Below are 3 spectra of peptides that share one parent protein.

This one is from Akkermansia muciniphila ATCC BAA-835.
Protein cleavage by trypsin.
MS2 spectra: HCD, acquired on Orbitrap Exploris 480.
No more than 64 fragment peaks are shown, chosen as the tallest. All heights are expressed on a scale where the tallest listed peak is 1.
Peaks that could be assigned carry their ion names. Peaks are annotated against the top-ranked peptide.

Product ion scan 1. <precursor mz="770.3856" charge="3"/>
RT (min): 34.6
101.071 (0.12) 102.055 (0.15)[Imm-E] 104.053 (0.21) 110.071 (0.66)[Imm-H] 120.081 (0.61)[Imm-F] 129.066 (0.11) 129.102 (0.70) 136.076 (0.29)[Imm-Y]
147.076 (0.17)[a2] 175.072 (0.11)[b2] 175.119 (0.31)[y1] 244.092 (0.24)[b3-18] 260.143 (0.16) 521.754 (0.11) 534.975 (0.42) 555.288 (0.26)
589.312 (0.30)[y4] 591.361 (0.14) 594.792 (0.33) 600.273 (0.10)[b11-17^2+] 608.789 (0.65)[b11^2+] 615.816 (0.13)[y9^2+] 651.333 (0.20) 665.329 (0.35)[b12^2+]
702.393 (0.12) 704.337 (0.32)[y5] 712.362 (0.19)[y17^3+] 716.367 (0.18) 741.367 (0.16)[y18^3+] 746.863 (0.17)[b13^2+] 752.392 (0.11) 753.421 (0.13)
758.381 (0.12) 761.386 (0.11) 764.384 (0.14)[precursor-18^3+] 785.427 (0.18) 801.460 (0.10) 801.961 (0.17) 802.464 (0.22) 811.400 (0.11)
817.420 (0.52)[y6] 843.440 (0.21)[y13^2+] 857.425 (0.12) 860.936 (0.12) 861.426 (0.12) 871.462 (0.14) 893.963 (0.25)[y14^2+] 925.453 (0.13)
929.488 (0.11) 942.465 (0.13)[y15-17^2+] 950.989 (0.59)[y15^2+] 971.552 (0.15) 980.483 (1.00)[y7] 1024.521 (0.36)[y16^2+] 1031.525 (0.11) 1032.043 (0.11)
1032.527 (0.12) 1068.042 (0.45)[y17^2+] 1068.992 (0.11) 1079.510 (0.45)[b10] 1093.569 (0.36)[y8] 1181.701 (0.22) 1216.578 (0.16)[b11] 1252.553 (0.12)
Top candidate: SSSFNTGRIEHLYLDEWVR
Estimated probability: 0.99

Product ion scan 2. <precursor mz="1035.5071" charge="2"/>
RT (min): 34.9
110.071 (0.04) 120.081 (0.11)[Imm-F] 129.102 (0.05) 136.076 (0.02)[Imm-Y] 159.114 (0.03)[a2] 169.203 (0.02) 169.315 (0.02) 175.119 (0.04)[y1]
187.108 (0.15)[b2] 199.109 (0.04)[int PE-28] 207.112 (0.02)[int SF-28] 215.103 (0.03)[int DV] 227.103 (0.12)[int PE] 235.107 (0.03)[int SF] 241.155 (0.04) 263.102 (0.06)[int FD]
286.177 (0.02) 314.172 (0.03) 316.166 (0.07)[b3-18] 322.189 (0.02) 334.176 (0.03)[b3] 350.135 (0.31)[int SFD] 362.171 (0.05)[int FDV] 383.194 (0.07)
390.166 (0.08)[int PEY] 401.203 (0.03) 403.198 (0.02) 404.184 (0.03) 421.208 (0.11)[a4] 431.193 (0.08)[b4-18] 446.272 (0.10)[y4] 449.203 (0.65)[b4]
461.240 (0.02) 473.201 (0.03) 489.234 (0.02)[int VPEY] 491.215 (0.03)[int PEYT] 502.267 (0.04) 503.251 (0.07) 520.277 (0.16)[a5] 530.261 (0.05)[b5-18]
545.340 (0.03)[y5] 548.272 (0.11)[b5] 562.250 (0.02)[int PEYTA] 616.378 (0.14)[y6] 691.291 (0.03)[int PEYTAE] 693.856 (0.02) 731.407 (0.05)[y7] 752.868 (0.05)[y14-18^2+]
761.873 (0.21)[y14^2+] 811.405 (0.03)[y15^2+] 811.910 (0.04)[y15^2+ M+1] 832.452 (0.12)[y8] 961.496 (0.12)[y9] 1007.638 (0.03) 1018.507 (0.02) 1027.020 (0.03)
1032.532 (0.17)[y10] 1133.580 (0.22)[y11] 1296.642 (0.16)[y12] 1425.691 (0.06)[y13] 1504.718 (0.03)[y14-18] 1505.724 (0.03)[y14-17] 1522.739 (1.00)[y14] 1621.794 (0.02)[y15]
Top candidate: VSFDVPEYTAETDAVGTLR
Estimated probability: 0.99

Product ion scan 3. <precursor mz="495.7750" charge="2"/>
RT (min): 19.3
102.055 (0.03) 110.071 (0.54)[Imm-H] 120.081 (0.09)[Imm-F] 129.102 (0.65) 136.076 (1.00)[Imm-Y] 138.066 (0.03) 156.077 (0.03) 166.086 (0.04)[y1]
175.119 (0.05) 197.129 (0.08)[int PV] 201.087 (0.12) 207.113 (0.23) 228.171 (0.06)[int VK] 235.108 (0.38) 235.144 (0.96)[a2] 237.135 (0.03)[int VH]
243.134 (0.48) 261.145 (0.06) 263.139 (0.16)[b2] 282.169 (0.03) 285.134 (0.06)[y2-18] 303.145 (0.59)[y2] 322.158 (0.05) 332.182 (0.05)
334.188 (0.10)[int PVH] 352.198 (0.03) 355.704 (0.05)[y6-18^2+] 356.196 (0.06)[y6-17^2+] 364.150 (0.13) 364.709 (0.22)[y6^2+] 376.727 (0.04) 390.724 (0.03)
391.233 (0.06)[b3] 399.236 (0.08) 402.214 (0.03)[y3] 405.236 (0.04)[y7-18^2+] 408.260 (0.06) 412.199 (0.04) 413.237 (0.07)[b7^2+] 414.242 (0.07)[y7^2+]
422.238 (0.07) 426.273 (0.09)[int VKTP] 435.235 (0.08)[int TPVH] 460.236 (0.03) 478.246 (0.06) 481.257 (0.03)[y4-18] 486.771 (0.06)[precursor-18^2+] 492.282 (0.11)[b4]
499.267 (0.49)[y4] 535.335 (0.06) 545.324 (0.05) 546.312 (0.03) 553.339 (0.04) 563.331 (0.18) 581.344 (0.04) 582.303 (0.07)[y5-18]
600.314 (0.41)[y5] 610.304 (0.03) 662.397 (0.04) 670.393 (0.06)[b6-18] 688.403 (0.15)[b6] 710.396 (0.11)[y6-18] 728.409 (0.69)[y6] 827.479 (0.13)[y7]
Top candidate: YVKTPVHF
Estimated probability: 0.99

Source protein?
GDP-mannose 4,6-dehydratase (gmd, B2URI9).

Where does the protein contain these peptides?
SSSFNTGRIEHLYLDEWVR (36-54), VSFDVPEYTAETDAVGTLR (98-116), YVKTPVHF (348-355).

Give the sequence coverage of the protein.
They account for 46 of the protein's 355 residues (13%).